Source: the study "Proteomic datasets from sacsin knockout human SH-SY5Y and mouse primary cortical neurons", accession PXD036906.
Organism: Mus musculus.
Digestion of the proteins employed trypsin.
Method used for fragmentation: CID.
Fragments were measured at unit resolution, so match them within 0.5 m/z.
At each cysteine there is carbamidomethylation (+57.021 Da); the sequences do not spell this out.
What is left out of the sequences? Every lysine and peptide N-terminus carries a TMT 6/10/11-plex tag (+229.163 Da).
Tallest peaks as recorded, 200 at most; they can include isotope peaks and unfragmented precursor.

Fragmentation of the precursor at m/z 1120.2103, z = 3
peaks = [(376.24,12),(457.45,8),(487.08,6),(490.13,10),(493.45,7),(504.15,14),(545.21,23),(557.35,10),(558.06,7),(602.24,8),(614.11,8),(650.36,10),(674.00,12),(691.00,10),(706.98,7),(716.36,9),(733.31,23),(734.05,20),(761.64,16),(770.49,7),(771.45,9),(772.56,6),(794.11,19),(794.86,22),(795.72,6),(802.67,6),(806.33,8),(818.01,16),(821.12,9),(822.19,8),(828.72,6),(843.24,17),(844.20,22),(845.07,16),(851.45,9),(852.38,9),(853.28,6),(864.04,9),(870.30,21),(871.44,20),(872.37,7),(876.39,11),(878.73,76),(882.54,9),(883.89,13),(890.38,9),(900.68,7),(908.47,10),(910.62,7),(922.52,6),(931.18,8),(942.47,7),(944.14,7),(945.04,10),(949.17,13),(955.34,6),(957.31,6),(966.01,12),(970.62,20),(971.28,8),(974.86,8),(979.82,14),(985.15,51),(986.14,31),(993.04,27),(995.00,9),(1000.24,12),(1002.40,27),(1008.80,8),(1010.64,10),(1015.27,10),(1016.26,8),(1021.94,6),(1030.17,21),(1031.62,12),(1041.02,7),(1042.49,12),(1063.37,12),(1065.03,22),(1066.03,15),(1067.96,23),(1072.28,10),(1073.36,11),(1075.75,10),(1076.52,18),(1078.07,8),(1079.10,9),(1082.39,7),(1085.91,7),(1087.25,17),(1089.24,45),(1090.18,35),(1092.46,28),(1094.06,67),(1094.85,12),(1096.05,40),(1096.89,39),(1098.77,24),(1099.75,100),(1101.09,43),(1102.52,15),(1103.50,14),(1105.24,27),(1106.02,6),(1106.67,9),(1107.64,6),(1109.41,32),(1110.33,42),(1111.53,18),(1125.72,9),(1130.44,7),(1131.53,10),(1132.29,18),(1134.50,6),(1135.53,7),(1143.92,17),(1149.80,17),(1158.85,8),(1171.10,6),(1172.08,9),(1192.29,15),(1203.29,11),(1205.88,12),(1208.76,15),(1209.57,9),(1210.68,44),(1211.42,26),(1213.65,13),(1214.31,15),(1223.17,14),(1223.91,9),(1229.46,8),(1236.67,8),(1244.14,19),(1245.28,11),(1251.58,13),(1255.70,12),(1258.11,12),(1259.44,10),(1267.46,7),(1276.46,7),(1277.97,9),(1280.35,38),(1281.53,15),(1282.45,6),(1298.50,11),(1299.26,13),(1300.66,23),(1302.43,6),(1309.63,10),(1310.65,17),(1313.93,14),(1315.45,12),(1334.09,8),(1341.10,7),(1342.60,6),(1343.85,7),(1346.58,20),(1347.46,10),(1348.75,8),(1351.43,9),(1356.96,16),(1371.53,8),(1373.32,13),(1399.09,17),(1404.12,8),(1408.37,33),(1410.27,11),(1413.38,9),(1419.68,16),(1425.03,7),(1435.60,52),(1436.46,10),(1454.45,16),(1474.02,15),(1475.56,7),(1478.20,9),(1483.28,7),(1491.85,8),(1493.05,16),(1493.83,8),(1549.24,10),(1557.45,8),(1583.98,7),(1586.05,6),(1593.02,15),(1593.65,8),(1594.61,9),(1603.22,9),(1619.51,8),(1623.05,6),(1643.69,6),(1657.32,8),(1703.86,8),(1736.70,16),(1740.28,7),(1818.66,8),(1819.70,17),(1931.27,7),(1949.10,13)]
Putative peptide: SLDGLESAQSEEEVDELSLIDHNEIMAR [high, 90%]
Molecular formula: C137[13C]4H229N36[15N]O55S; Calculated monoisotopic mass: 3357.6085 Da; Mass error: +0.2 ppm; Matched intensity: 14%; Bonds covered: 15 of 27; From protein: CRK SH3-binding GNRP (Rapgef1, Q3UHC1); Observed mass: 3357.609 Da
Fragment ions: y4 (490.13), b3 (545.21), b4 (602.24), y6 (733.31), b6 (844.20), b14 2+ or y7-H2O (852.38), y7 (870.30), y16 2+ (942.47), y8 (985.15), y8 iso1 (986.14), b8 (1002.40), b17-H2O 2+ (1021.94), b9 (1130.44), y10 (1211.42), y22 2+ (1258.11), y11 (1298.50), b11 (1346.58), b11 iso1 (1347.46), b24 2+ (1435.60), b12 (1475.56), b25 2+ (1491.85), b15 (1818.66)